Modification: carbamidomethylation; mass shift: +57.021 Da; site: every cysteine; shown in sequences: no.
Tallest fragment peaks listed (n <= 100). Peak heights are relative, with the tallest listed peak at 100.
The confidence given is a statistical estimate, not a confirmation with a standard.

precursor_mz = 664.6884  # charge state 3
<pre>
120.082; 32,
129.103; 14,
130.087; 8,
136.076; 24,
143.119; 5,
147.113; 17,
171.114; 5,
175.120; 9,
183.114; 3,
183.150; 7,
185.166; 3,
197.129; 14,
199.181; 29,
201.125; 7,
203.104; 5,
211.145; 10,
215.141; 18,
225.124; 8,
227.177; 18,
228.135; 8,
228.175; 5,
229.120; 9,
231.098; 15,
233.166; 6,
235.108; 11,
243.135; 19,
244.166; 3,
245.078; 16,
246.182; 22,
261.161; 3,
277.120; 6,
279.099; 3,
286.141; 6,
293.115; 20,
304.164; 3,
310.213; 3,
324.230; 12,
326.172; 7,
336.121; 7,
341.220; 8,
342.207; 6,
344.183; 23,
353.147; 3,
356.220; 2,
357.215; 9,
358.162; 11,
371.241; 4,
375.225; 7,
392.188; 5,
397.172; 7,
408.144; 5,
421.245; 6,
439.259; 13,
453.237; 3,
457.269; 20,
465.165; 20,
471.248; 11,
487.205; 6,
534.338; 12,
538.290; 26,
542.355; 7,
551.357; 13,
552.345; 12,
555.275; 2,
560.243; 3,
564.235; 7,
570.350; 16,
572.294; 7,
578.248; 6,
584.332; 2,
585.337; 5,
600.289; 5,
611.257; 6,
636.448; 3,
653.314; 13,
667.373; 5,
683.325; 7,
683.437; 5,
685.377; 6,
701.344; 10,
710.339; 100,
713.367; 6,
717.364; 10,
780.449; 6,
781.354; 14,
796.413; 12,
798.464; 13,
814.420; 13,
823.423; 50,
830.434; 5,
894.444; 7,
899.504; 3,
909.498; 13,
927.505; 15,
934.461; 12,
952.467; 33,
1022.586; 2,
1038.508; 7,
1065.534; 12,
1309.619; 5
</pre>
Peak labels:
- 147.11: y1
- 246.18: y2
- 375.23: y3
- 538.29: y4
- 653.31: y5
- 710.34: y6
- 823.42: y7
- 952.47: y8
- 1309.62: y11
- 227.18: b2
- 457.27: b4
- 570.35: b5
- 683.44: b6
- 798.46: b7
- 927.51: b8
- 129.10: y1-H2O
- 130.09: y1-NH3
- 357.22: y3-H2O
- 934.46: y8-H2O
- 310.21: b3-H2O
- 439.26: b4-H2O
- 552.35: b5-H2O
- 780.45: b7-H2O
- 909.50: b8-H2O
- 1022.59: b9-H2O
- 199.18: a2
- 542.36: a5
- 143.12: internal IG-CO
- 171.11: internal IG
- 197.13: internal LT-H2O
- 201.13: internal LD-CO
- 203.10: internal TE-CO
- 215.14: internal LT
- 225.12: internal EL-H2O
- 229.12: internal LD
- 231.10: internal TE
- 243.14: internal EL
- 245.08: internal DE
- 279.10: internal DY
- 286.14: internal IGD
- 293.12: internal YE
- 326.17: internal LTE-H2O
- 336.12: internal GDY
- 344.18: internal LTE
- 356.22: internal ELL
- 358.16: internal LDE
- 408.14: internal DYE
- 465.17: internal GDYE
- 471.25: internal ELLD
- 487.21: internal DELE
- 136.08: imm. Y
Leading candidate: ILTELLDELEIGDYEVK (99%)
Calculated mass: 1991.0351 Da
Error: +4.2 ppm
Share of listed intensity explained: 68%
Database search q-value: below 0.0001
Measured neutral mass: 1991.043 Da
Order taken from the database: T3-E4

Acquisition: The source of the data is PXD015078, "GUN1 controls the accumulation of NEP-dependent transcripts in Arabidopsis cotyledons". Sample: Arabidopsis thaliana. The sample: strain: Col-0; genotype: wild type; material: seedlings (cotyledons); treatment: lincomycin; time: 6 days after sowing; extract: soluble protein fraction. Cleavage enzyme: trypsin. MS instrument: Q Exactive.